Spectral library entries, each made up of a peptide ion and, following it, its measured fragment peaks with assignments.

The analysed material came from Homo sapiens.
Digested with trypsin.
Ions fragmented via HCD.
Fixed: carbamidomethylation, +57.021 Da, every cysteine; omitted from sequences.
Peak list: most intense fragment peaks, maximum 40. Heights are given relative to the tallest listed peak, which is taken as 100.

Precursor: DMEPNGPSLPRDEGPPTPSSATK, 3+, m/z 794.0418
1067.523 / 8 (y21 2+)
1058.520 / 5 (y21-H2O 2+)
1003.004 / 100 (y20 2+)
994.493 / 11 (y20-NH3 2+)
993.998 / 6 (y20-H2O 2+)
959.962 / 3
954.478 / 15 (y19 2+)
942.488 / 3 (y10)
936.958 / 3
897.456 / 31 (y18 2+)
885.468 / 3 (y9)
868.945 / 24 (y17 2+)
820.418 / 2 (y16 2+)
788.703 / 2
788.425 / 5
776.904 / 5 (y15 2+)
720.361 / 32 (y14 2+)
712.019 / 4 (y21 3+)
711.358 / 2 (y14-H2O 2+)
700.344 / 3
669.005 / 82 (y20 3+)
663.333 / 25
663.002 / 12
644.238 / 3 (b6)
590.316 / 7 (y6)
579.633 / 3
443.238 / 9 (y9 2+)
376.118 / 18 (b3)
348.123 / 2 (a3)
323.135 / 3
269.125 / 6 (internal-PNG)
247.075 / 48 (b2)
229.065 / 2 (b2-H2O)
219.080 / 57 (a2)
212.103 / 13 (internal-PN)
184.108 / 2 (internal-PN-CO)
171.077 / 14
159.092 / 3
115.087 / 2
102.055 / 5 (imm(E))
Probability correct: 0.99